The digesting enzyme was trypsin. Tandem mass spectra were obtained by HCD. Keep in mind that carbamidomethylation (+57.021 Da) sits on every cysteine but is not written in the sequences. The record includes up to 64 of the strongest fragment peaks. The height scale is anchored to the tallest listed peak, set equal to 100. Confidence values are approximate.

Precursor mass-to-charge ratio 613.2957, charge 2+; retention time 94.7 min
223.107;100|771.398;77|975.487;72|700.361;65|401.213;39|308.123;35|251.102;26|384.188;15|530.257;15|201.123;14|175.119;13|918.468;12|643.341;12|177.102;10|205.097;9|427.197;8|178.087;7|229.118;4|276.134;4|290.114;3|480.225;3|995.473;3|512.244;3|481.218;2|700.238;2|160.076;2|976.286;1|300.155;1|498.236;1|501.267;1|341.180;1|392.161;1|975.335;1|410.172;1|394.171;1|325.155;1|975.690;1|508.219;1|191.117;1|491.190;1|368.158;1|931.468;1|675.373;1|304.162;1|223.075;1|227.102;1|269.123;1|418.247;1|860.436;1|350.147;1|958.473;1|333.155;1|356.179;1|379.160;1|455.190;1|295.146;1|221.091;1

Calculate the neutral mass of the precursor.
1224.577 Da, the result of (m/z minus 1.00728) times 2.

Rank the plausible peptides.
SYGFAGLEPER (secure)

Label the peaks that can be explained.
a2 = 223.11; y7 = 771.40; y9 = 975.49; y6 = 700.36; y3 = 401.21; b3 = 308.12; b2 = 251.10; y3-NH3 = 384.19; y4 = 530.26; y1 = 175.12; y8 = 918.47; y5 = 643.34; internal GF-CO = 177.10; internal GF = 205.10; a4 = 427.20; internal GFA = 276.13; b3-H2O = 290.11; y4-H2O = 512.24; internal GLE = 300.16; b5-H2O = 508.22; internal YGF = 368.16; y2 = 304.16; internal EP = 227.10; internal GFAG = 333.16; b4 = 455.19; internal YG = 221.09

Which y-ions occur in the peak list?
y1, y2, y3, y4, y5, y6, y7, y8 and y9.

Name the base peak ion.
m/z 223.107: a2, the first 2 residues (SY), charge 1+, minus CO.

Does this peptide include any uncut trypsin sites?
None were missed.

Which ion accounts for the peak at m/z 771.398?
m/z 771.398 is y7: the last 7 residues (AGLEPER), charge 1+.